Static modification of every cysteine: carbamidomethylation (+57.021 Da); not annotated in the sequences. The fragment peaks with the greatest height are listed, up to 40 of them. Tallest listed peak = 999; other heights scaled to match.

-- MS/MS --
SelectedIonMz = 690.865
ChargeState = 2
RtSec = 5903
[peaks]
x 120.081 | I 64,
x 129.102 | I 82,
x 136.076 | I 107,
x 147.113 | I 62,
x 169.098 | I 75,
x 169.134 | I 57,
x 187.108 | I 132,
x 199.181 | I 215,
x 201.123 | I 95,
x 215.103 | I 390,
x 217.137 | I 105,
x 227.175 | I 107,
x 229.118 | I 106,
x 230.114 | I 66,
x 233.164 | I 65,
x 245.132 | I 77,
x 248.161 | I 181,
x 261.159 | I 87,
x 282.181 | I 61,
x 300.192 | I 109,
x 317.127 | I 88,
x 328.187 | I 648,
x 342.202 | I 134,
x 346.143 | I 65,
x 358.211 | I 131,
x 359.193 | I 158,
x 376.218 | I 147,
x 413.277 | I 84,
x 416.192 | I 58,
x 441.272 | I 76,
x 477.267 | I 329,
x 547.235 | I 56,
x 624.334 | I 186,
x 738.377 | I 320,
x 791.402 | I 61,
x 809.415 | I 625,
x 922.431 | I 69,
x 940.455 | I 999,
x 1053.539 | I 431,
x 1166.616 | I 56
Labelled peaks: 940.455 [y8] | 328.187 [b3] | 809.415 [y7] | 1053.539 [y9] | 215.103 [b2] | 477.267 [y4] | 738.377 [y6] | 199.181 [internal II-CO] | 624.334 [y5] | 248.161 [y2] | 359.193 [y3-NH3] | 376.218 [y3] | 342.202 [internal DII] | 187.108 [a2] | 358.211 [y3-H2O] | 300.192 [a3] | 227.175 [internal II] | 229.118 [internal DI] | 217.137 [internal IM-CO] | 201.123 [internal DI-CO] | 317.127 [internal MAN] | 413.277 [a4] | 129.102 [y1-H2O] | 245.132 [internal IM] | 441.272 [b4] | 230.114 [internal TQ] | 120.081 [immonium F] | 147.113 [y1] | 791.402 [y7-H2O] | 1166.616 [y10]
Putative peptide: VDIIMANFTQTK, secure, 99%
Modifications: none | Elemental formula: C61H101N15O19S | Bond coverage: 10 of 11 | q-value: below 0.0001 | Order not fixed by the main ion series: V1-D2

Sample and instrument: The sample material stems from Helicobacter cinaedi CCUG 18818 = ATCC BAA-847. Cleavage enzyme: trypsin. Data were collected on Q Exactive HF.